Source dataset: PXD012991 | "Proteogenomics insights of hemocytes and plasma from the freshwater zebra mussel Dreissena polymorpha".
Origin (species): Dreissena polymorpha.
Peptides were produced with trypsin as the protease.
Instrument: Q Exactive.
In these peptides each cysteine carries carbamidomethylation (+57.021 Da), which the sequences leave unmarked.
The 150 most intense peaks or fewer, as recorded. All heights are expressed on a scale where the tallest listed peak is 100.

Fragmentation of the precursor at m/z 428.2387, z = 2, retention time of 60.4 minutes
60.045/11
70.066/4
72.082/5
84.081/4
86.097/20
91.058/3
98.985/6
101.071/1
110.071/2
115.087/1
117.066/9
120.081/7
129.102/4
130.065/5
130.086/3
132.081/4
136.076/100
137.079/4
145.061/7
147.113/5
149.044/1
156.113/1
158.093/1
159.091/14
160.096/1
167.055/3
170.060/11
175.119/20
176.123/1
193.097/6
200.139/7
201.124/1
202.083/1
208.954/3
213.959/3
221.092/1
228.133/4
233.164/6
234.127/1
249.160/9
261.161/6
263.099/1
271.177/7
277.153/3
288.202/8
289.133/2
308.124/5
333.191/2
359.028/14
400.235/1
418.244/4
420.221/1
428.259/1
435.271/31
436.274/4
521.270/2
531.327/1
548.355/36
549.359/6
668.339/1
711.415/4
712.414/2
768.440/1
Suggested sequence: SGYLFLR, secure, 99%
Molecular formula: C41H62N10O10
Precursor error: -2.6 ppm
Precursor neutral mass: 854.463 Da
Peak assignments:
- 136.076: Y immonium
- 548.355: y4
- 435.271: y3
- 86.097: L/I immonium
- 175.119: y1
- 60.045: a1
- 249.160: internal-YL-CO
- 117.066: a2
- 288.202: y2
- 145.061: b2
- 120.081: F immonium
- 271.177: y2-NH3
- 549.359: y4 M+1
- 233.164: internal-LF-CO
- 193.097: internal-GY-CO
- 261.161: internal-LF
- 308.124: b3
- 418.244: y3-NH3
- 711.415: y5
- 436.274: y3 M+1
- 137.079: Y immonium M+1
- 277.153: internal-YL
- 712.414: y5 M+1
- 768.440: y6
- 158.093: y1-NH3
- 531.327: y4-NH3
- 221.092: internal-GY
- 176.123: y1 M+1